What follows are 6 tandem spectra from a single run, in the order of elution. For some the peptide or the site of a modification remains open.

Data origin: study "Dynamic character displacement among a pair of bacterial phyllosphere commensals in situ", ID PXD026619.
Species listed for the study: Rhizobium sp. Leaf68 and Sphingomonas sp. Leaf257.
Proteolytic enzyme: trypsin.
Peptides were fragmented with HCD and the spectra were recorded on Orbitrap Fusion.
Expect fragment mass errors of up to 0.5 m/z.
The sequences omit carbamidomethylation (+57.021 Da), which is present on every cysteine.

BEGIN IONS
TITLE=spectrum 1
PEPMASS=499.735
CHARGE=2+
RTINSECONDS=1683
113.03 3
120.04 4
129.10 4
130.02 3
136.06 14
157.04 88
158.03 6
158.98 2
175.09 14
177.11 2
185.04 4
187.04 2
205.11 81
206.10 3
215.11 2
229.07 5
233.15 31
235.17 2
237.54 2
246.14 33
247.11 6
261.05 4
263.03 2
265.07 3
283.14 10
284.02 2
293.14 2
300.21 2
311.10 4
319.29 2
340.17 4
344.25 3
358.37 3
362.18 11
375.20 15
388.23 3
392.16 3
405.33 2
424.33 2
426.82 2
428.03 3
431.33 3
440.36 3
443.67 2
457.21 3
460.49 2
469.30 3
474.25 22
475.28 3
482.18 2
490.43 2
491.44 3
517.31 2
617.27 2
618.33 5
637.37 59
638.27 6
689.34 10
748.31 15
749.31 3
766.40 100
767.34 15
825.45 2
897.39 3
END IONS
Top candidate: MTELSFDR
ID confidence: 35%
Alternative assignments: MTEFSIDR, probability 25%
More than one peptide fits the precursor and some of the fragments.
Annotated peaks, taking the likeliest candidate:
120.04  Imm-F
157.04  y(1)-H2O
175.09  y(1)
205.11  a(2)
215.11  b(2)-H2O
233.15  b(2)
344.25  b(3)-H2O
362.18  b(3)
457.21  b(4)-H2O
475.28  b(4)
637.37  y(5)
638.27  y(5) iso1
748.31  y(6)-H2O
766.40  y(6)
767.34  y(6) iso1

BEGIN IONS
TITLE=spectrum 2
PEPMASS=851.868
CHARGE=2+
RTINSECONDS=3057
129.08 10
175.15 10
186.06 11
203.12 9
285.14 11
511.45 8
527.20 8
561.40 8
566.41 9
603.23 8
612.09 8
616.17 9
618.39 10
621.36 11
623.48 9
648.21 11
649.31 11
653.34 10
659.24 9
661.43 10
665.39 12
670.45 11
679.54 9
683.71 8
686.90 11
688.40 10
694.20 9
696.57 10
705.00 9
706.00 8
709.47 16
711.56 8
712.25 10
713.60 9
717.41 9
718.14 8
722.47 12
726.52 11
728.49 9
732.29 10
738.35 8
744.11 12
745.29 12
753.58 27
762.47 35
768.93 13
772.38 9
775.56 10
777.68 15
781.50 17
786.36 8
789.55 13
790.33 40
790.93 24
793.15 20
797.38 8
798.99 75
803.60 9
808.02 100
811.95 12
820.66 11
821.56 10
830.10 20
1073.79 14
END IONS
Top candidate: not identified

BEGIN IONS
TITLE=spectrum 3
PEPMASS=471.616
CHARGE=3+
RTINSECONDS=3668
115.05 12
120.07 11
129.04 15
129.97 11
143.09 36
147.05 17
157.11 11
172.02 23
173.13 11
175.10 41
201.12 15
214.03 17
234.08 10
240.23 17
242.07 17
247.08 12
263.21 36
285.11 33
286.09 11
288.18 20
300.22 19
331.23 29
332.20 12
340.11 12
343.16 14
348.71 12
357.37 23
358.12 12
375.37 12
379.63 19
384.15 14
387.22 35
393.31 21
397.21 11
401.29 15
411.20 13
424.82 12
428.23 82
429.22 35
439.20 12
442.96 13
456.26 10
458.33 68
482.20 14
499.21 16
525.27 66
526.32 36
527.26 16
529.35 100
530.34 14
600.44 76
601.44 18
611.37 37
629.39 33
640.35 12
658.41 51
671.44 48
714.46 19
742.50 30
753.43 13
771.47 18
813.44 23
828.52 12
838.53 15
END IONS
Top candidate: GRQLSSLAAAAVLR
ID confidence: 98%
Share of listed intensity explained: 37%
Annotated peaks:
157.11  y(1)-H2O
175.10  y(1)
288.18  y(2)
387.22  y(3)
442.96  b(9)^2
458.33  y(4)
525.27  b(5)-NH3
529.35  y(5)
530.34  y(5) iso1
600.44  y(6) or y(12)^2
629.39  b(6)
671.44  y(7)
742.50  b(7)
813.44  b(8)

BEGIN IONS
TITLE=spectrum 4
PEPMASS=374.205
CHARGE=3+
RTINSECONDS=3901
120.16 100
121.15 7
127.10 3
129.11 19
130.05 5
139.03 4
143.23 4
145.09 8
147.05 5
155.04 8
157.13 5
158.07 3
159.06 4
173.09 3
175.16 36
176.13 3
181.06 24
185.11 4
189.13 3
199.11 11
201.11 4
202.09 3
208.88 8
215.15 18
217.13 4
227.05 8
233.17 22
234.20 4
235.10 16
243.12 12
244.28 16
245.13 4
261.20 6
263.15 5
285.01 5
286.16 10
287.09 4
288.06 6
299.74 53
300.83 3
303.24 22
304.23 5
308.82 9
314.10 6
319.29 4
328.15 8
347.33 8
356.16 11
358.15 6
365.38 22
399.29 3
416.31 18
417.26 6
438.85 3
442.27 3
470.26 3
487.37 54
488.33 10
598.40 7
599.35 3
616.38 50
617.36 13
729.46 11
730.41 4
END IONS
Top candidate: EDFLEALKR
ID confidence: 98%
Share of listed intensity explained: 61%
Annotated peaks:
120.16  Imm-F
157.13  y(1)-H2O
175.16  y(1)
208.88  y(3)^2
217.13  a(2)
227.05  b(2)-H2O
244.28  y(4)^2 or b(4)-H2O^2
286.16  y(2)-NH3
299.74  y(5)-H2O^2
303.24  y(2)
308.82  y(5)^2 or b(5)-H2O^2
365.38  y(6)^2
399.29  y(3)-NH3
416.31  y(3)
417.26  y(3) iso1
438.85  y(7)^2
487.37  y(4)
488.33  y(4) iso1
616.38  y(5)
617.36  y(5) iso1
729.46  y(6)
730.41  y(6) iso1

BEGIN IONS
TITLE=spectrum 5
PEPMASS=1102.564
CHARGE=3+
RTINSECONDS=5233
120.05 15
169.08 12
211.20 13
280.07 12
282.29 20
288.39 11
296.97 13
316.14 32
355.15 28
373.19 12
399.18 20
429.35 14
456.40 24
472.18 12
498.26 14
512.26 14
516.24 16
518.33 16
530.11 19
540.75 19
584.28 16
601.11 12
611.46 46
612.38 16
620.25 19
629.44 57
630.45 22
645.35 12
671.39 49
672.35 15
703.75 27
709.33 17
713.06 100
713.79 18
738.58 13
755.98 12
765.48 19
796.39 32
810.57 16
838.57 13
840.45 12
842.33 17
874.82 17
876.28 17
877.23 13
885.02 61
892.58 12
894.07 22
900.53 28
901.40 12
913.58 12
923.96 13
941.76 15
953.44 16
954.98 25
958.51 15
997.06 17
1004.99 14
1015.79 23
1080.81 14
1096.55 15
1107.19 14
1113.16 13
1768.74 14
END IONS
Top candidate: LPAFTVPVQQGTNALPAGETISDTSYEGKWK
ID confidence: 45%
Alternative assignments: LPAFTVPVQQGTNALPAGETLSDTSYEGKWK, probability 45%
The I/L forms fit the peaks equally well.
Annotated peaks, taking the likeliest candidate:
120.05  Imm-F
211.20  b(2)
282.29  b(3)
316.14  y(2)-NH3
429.35  b(4)
512.26  b(5)-H2O
518.33  y(4)
601.11  y(10)^2
611.46  b(6)-H2O
612.38  b(6)-H2O iso1
629.44  b(6)
630.45  b(6) iso1
713.06  b(14)^2
810.57  y(6)
885.02  y(16)^2
941.76  y(17)^2
953.44  b(9)
997.06  b(20)^2
1113.16  y(21)^2
1768.74  y(16)

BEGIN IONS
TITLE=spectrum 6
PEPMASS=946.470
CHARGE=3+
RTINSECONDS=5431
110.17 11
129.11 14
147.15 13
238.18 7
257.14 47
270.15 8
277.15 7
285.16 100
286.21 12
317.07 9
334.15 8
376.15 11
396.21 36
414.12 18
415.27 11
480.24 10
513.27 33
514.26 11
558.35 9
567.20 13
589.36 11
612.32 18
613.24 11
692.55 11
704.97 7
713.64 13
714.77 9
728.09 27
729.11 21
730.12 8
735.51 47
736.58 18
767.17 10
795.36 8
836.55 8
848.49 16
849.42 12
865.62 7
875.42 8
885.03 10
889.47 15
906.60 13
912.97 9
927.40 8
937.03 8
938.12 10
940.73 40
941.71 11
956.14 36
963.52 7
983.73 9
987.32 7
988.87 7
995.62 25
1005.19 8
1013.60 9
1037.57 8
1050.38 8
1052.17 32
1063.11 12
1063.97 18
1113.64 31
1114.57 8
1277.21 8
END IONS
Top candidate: HFEVVTVDVGRFDQNMDIP(ox)AAYGIK
ID confidence: 95%
Share of listed intensity explained: 61%
Annotated peaks:
110.17  Imm-H
129.11  y(1)-H2O
147.15  y(1)
257.14  a(2)
285.16  b(2)
396.21  b(3)-H2O
414.12  b(3)
480.24  y(4)
513.27  b(4)
514.26  b(4) iso1
612.32  b(5)
735.51  y(7)
736.58  y(7) iso1
848.49  y(8)
906.60  y(16)^2
927.40  b(8)
938.12  b(16)^2
940.73  precursor-H2O^3
956.14  y(17)^2
963.52  y(9)
995.62  b(17)^2
1013.60  y(18)^2
1052.17  b(18)^2
1063.11  y(19)^2
1113.64  y(20)^2
1277.21  y(23)^2